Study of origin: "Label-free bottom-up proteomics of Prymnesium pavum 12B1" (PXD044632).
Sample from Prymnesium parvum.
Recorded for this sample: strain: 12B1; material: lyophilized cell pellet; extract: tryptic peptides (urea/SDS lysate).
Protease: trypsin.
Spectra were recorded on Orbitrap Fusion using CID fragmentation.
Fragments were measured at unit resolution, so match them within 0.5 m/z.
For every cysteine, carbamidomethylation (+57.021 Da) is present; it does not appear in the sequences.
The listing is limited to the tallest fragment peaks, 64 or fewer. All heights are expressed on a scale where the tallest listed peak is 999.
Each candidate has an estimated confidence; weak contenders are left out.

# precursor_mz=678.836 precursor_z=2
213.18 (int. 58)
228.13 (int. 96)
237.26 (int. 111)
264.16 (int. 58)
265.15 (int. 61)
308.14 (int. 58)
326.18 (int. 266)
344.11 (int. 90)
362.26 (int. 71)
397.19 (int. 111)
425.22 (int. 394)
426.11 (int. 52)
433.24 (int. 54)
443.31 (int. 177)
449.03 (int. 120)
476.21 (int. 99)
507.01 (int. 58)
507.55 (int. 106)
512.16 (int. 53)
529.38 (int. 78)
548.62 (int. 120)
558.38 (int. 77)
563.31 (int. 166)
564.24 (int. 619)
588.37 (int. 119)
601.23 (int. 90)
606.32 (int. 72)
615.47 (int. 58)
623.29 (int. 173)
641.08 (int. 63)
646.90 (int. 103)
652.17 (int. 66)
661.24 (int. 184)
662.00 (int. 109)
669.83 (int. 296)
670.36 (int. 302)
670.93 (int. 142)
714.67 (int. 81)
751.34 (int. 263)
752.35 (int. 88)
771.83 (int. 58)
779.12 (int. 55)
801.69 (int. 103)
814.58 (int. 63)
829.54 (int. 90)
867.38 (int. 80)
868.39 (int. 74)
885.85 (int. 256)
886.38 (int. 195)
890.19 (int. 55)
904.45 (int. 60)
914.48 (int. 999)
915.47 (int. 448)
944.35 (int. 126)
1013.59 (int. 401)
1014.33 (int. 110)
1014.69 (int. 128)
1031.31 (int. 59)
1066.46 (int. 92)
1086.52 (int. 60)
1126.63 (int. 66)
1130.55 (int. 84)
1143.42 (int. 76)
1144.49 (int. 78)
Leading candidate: ETIVYQM(ox)DTLK (firm)
Modified residues: oxidation on M7
Formula: C59H97N13O21S
Calculated mass: 1355.6643 Da
Explained intensity: 51%
From protein: Mitochondrial-processing peptidase subunit alpha (AB1Y20_007074, A0AB34J273)
Observed mass: 1355.657 Da
Stretches of unproven order: E1-T2, D8-K11
Marked peaks: b2-H2O = 213.18 | b3-H2O = 326.18 | b3 = 344.11 | b4-H2O = 425.22 | b4-H2O iso1 = 426.11 | b4 = 443.31 | y4 = 476.21 | y8++ = 507.55 | y9++ = 564.24 | b5-H2O = 588.37 | y5 = 623.29 | parent-H2O++ = 669.83 | y6 = 751.34 | y6 iso1 = 752.35 | y7 = 914.48 | y7 iso1 = 915.47 | y8 = 1013.59 | y9 = 1126.63